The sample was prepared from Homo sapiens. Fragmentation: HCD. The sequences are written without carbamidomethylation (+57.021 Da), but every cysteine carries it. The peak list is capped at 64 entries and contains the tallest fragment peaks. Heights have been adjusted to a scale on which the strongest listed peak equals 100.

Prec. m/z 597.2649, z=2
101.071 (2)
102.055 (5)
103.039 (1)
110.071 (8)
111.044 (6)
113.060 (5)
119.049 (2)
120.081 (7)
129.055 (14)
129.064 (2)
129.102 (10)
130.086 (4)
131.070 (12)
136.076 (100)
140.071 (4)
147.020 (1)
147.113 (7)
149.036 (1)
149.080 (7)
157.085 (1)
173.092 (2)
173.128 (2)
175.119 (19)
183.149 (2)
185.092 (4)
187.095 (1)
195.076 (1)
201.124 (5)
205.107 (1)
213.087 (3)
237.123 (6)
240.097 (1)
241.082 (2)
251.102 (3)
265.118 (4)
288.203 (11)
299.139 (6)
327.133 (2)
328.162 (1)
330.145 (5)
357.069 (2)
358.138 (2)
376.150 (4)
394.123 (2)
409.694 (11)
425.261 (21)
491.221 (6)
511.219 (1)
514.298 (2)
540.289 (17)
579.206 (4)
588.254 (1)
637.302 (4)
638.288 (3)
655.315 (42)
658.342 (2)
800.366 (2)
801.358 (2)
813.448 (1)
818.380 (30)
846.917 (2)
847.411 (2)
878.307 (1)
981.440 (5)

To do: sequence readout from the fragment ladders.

A precursor at m/z 597.2649 with charge 2+ means a neutral mass of 1192.515 Da.

Reading the y ions from the C-terminus, with water plus a proton (19.018) as the start:
y1 175.119: +156.101 = R
y2 288.203: +113.084 = L/I
y3 425.261: +137.058 = H
y4 540.289: +115.028 = D
y5 655.315: +115.026 = D
y6 818.380: +163.065 = Y
y7 981.440: +163.060 = Y
Delta (MH+ - last y): 212.08 = tentatively D + P, order unknown

b ladder from the N-terminus, baseline proton = 1.007:
b2 213.087: +212.080 = tentatively D + P, order unknown
b3 376.150: +163.063 = Y

These singly charged ions give only part of the sequence: [212.080]YYDDHLR. L stands for leucine or isoleucine, which have the same mass.

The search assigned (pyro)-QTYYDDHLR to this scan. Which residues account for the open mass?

212.080: (pyro)-QT, 212.080 by calculation
Its calculated mass is 1192.515 Da, and the precursor gives 1192.515.

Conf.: secure
Fragment matches: {"y1": 175.119, "y2": 288.203, "y3": 425.261, "y4": 540.289, "y5": 655.315, "y5^2": 328.162, "y6": 818.380, "y6^2": 409.694, "y7": 981.440, "y7^2": 491.221, "b2": 213.087, "b3": 376.150, "y5-H2O": 637.302, "y5-NH3": 638.288, "y6-H2O": 800.366, "y6-NH3": 801.358, "b2-H2O": 195.076, "b3-H2O": 358.138, "a2": 185.092, "p-H2O^2": 588.254, "internal TY-CO": 237.123, "internal TY": 265.118, "internal YY-CO": 299.139, "internal YY": 327.133, "internal YDD": 394.123, "immonium Q": 101.071, "immonium H": 110.071, "immonium Y": 136.076}